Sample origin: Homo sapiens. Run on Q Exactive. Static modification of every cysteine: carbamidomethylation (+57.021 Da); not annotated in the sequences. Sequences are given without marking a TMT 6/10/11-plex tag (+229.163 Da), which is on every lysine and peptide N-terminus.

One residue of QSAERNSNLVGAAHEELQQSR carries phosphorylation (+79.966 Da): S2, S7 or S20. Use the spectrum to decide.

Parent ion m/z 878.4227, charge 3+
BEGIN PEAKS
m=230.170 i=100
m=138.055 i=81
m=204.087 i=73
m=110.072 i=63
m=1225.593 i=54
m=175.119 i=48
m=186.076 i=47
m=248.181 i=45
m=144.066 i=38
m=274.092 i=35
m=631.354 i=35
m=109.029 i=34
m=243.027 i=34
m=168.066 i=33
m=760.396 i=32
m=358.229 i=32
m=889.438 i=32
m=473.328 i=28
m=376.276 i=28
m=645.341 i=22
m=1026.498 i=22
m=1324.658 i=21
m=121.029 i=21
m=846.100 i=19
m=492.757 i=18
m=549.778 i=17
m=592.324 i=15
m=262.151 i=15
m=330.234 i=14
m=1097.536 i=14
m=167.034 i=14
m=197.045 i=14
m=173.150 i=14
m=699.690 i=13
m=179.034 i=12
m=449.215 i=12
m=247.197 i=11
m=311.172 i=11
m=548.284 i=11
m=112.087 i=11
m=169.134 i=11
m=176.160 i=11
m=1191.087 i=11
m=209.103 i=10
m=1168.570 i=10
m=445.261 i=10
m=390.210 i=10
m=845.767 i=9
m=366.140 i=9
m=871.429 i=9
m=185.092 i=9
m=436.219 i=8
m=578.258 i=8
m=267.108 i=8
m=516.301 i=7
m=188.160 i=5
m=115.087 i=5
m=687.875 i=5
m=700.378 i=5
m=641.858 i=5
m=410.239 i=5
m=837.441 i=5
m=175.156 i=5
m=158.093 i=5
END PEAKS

The site that agrees with b2+ at 445.261, b3+ at 516.301 and b4+ at 645.341 is S7 and not S2. Putting the modification on S7 matches y5+ at 631.354, y6+ at 760.396 and y11+ at 1225.593; putting it on S20 does not. The modification is placed on S7, which gives QSAERNS(+79.97)NLVGAAHEELQQSR.

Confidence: confident
Identified fragments:
| m/z | ion |
|---|---|
| 110.072 | Imm-H |
| 112.087 | Imm-R-NH3 |
| 158.093 | y1-NH3+ |
| 175.119 | y1+ |
| 230.170 | intact tag |
| 262.151 | y2+ |
| 330.234 | a1+ |
| 358.229 | b1+ |
| 390.210 | y3+ |
| 436.219 | y7-H2O++ |
| 445.261 | b2+ |
| 492.757 | b7-H3PO4++ |
| 516.301 | b3+ |
| 549.778 | b8-H3PO4++ |
| 631.354 | y5+ |
| 645.341 | b4+ |
| 760.396 | y6+ |
| 845.767 | parent-H3PO4+++ |
| 846.100 | parent-H3PO4+++ iso1 |
| 871.429 | y7-H2O+ |
| 889.438 | y7+ |
| 1026.498 | y8+ |
| 1097.536 | y9+ |
| 1168.570 | y10+ |
| 1225.593 | y11+ |
| 1324.658 | y12+ |